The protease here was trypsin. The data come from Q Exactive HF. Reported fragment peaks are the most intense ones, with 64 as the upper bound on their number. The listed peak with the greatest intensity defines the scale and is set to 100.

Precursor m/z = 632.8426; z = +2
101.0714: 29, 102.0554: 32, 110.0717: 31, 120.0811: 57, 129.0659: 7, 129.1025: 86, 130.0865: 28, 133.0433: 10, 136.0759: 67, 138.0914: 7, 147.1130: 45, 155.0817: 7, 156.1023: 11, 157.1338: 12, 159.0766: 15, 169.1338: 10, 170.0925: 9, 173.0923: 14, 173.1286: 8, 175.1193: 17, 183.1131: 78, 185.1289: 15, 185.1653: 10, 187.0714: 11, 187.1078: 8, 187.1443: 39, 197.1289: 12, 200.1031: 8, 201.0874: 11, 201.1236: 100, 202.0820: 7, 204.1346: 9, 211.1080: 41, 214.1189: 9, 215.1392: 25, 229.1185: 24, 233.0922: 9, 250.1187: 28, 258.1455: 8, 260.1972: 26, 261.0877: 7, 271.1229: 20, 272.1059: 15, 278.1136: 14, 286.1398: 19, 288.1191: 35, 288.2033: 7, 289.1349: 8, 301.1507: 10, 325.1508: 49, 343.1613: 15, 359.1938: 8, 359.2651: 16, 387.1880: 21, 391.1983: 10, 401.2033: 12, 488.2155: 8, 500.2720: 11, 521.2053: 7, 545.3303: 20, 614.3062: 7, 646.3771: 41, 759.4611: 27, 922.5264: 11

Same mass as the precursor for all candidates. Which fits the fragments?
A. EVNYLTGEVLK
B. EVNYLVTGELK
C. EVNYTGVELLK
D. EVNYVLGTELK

EVNYLTGEVLK, labeled A. How many b and y ions does each candidate match? 9 for A, 7 for B, 6 for C and 6 for D.

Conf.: firm
Ion assignments: [(147.1130, "y1 +K"), (260.1972, "y2 +L"), (359.2651, "y3 +V"), (545.3303, "y5 +GE"), (646.3771, "y6 +T"), (759.4611, "y7 +L"), (922.5264, "y8 +Y"), (229.1185, "b2 +EV"), (343.1613, "b3 +N"), (129.1025, "y1-H2O"), (130.0865, "y1-NH3"), (211.1080, "b2-H2O"), (325.1508, "b3-H2O"), (488.2155, "b4-H2O"), (102.0554, "a1"), (201.1236, "a2"), (286.1398, "GEV internal"), (288.1191, "TGE internal"), (387.1880, "TGEV internal"), (391.1983, "NYL internal"), (401.2033, "LTGE internal"), (136.0759, "imm. Y")]